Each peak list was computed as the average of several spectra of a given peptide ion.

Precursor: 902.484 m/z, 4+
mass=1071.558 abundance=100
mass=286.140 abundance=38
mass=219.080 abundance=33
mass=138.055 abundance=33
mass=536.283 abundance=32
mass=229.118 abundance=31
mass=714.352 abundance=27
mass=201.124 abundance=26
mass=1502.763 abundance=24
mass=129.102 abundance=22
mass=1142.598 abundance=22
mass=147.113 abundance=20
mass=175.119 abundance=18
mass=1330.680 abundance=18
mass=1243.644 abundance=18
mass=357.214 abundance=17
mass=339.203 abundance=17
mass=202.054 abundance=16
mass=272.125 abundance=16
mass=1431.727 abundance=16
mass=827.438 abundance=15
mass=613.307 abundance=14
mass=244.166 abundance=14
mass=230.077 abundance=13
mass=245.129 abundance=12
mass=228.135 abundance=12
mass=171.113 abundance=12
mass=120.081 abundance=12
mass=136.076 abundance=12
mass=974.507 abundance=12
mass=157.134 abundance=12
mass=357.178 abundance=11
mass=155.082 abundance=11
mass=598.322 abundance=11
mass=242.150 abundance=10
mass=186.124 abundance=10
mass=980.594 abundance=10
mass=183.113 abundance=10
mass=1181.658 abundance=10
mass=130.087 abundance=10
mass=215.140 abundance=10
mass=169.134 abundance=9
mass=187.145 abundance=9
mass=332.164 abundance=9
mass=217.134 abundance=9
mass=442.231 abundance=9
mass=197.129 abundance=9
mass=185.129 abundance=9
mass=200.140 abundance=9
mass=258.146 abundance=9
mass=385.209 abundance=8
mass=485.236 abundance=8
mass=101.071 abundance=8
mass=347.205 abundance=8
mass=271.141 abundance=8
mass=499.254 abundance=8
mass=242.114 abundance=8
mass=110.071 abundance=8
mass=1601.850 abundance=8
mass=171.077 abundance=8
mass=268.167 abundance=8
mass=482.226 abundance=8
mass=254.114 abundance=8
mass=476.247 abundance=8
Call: LDGVNVLLRPVSAESLDNLVATSTAPFITHETAR (confidence 99%)
Mods: none; Matched intensity: 68%; Bonds covered: 19 of 33; Residues the ladder does not order: L1-D2, L7-R9, P10-V20, T32-A33
Peak annotations: H immonium 110.071, F immonium 120.081, internal PV-CO 169.134, internal VA 171.113, y1 175.119, internal IT-CO 187.145, internal PV 197.129, internal NL-CO 200.140, a2 201.124, internal IT 215.140, internal PF-CO 217.134, internal NL 228.135, b2 229.118, internal DN 230.077, internal PF 245.129, a3 258.146, internal GVN 271.141, internal DGV 272.125, b3 286.140, y3 347.205, internal STAP 357.178, a4 357.214, b4 385.209, internal DNLV 442.231, y4 476.247, b5-NH3 482.226, b5 499.254, y9++ 536.283, b6 598.322, y5 613.307, y6 714.352, y7 827.438, y8 974.507, b9 980.594, y9 1071.558, y10 1142.598, y11 1243.644, y12 1330.680, y13 1431.727, y14 1502.763

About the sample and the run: Source organism: Escherichia coli. Peptide fragmentation: HCD.